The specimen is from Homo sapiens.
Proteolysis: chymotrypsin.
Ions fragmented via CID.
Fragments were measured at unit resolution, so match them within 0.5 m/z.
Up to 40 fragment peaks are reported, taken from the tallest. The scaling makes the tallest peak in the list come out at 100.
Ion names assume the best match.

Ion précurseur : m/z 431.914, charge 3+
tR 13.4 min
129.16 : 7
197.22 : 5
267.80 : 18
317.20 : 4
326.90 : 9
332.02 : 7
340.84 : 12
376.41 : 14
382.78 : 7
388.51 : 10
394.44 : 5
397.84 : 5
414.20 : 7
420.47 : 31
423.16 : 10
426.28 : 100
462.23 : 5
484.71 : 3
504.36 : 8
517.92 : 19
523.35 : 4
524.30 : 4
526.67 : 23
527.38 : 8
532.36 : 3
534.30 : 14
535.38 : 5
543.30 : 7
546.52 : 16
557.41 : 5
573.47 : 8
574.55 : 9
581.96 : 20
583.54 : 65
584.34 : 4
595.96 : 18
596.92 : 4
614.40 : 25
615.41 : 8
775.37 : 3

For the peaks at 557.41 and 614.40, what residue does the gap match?
The observed gap, 56.99, agrees with the residue mass of glycine (G), 57.02.

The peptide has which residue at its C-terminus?
Leucine or isoleucine, L/I.

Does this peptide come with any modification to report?
No reportable modification.

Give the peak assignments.
m/z 340.84: b6 2+
m/z 376.41: y7 2+
m/z 388.51: b11 3+
m/z 426.28: p-H2O 3+
m/z 462.23: y9 2+
m/z 517.92: y10-H2O 2+
m/z 523.35: b10-H2O 2+
m/z 526.67: y10 2+
m/z 532.36: b10 2+
m/z 543.30: b5
m/z 557.41: y5
m/z 574.55: y11-H2O 2+
m/z 581.96: b11 2+
m/z 583.54: y11 2+
m/z 614.40: y6
m/z 615.41: y6 isotope

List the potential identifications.
KIEGDHGARVVL 99%

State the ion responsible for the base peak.
m/z 426.28 is labelled p-H2O 3+, which refers to the whole peptide after loss of water.

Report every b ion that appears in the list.
b5, b6, b10 and b11.